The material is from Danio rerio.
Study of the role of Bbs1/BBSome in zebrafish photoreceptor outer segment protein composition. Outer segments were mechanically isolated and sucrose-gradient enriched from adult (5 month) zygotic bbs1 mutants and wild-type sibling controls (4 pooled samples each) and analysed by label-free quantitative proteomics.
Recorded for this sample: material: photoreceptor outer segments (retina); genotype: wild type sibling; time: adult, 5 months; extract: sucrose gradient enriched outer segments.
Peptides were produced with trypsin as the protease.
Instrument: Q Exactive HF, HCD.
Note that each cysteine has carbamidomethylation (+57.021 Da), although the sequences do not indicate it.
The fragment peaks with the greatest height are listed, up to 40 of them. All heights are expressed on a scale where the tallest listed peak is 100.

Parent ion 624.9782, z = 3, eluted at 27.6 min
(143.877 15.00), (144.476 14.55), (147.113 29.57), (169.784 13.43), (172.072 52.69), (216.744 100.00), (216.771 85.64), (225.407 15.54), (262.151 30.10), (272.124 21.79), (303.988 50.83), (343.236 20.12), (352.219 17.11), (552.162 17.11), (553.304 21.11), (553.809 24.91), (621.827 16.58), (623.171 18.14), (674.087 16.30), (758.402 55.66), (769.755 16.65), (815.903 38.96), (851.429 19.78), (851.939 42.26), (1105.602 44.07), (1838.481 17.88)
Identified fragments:
| m/z | ion |
|---|---|
| 758.402 | y14(2+) |
| 172.072 | b2 |
| 1105.602 | y10 |
| 815.903 | y15(2+) |
| 147.113 | y1 |
| 553.809 | y10(2+) isotope |
| 553.304 | y10(2+) |
| 343.236 | y3 |
| 851.429 | y16(2+) |
| 621.827 | y11(2+) |
Peptide candidates:
1. GNADSSVHPQHGETLPVK (prob. 90%)
Mods: none | Formula: C79H125N25O28 | Precursor mass error: +0.1 ppm | Explained intensity: 40% | Cleavages seen: 7 of 17 | Measured neutral mass: 1871.913 Da | Residues whose order the peaks leave open: G1-N2, S5-V7, P9-L15, P16-V17